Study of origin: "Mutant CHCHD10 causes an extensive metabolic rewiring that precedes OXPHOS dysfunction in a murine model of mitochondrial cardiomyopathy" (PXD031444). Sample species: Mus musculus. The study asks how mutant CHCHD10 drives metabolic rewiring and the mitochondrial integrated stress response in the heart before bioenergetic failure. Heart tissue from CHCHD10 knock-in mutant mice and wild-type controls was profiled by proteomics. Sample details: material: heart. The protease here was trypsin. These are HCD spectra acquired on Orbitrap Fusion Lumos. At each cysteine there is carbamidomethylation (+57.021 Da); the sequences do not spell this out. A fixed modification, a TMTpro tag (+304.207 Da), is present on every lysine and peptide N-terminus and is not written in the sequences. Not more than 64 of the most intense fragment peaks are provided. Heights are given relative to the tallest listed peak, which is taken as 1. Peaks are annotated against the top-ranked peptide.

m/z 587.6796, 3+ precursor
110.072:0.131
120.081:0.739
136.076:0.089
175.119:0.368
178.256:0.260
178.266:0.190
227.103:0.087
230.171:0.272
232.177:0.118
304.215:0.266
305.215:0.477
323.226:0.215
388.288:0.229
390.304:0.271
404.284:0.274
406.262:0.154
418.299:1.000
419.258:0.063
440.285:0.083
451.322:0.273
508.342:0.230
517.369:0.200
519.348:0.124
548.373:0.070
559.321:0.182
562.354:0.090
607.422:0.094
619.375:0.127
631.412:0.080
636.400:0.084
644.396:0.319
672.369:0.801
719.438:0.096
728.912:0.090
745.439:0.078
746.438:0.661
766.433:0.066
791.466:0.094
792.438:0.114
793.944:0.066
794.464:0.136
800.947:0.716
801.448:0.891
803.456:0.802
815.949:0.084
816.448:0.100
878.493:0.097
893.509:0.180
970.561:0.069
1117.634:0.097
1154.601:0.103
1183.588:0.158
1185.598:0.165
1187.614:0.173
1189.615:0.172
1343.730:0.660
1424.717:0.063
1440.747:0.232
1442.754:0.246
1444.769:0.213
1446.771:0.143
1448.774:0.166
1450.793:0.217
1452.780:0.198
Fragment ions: 175.119 = y1+ +R; 607.422 = y2+ +K; 304.215 = y2++; 970.561 = y5+ +SFE; 1117.634 = y6+ +F; 559.321 = y6++; 1343.730 = y8+ +PE; 672.369 = y8++; 418.299 = b1+ +L; 644.396 = b3+ +PE; 791.466 = b4+ +F; 878.493 = b5+ +S; 1154.601 = b7+ +FE; 719.438 = y3-NH3+; 390.304 = a1+; 120.081 = imm F; 305.215 = tag ion
Rank 1: LPEFSFEKR (confidence 99%)
Modified residues: only the fixed ones | Chemical formula: C70[13C]14H131N15[15N]4O21 | Calculated monoisotopic mass: 1760.0118 Da | Source protein: Endoplasmic reticulum junction formation protein lunapark (Lnpk, Q7TQ95) | Position in protein: 312-320 | Organism: Mus musculus